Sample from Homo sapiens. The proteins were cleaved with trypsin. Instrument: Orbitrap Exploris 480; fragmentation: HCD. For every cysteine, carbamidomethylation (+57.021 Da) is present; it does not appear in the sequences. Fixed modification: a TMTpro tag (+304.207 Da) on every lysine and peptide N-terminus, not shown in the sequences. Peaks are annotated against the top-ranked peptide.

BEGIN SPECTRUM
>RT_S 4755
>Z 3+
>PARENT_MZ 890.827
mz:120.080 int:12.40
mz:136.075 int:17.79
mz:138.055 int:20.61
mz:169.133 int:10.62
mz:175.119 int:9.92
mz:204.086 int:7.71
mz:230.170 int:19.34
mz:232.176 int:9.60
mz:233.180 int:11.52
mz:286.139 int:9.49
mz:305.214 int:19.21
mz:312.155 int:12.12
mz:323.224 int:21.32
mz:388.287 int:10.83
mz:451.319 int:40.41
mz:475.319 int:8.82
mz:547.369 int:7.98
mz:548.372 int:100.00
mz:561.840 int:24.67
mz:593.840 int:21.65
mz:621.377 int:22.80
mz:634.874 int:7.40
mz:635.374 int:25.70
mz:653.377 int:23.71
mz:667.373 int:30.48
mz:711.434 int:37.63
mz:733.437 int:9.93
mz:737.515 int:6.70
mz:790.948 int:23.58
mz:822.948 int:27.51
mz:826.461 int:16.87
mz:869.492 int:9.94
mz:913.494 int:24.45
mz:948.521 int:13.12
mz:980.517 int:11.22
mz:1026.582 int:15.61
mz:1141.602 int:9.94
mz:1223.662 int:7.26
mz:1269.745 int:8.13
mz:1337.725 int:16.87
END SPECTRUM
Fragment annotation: y2 at 548.372 | y1 at 451.319 | y3 at 711.434 | b6^2 at 667.373 | b9^2 at 822.948 | y5 at 913.494 | b5^2 at 593.840 | tag ion at 305.214 | imm(Y) at 136.075 | y4 at 826.461 | y9 at 1337.725 | y6 at 1026.582 | imm(F) at 120.080 | int PVD at 312.155 | b12^2 at 980.517 | precursor-CH4SO^3 at 869.492 | y7 at 1141.602 | b6-CH4SO at 1269.745 | b1 at 737.515
Sequence: KM(ox)TSNFPVDLSDYPK
P(correct): 99%
Lower-ranked matches: none
Chemical formula: C102[13C]21H195N21[15N]6O35S
Calculated monoisotopic mass: 2669.4556 Da
Matched intensity: 59%
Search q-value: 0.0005
Protein match: Apolipoprotein B-100 (APOB, P04114)
Protein's organism: Homo sapiens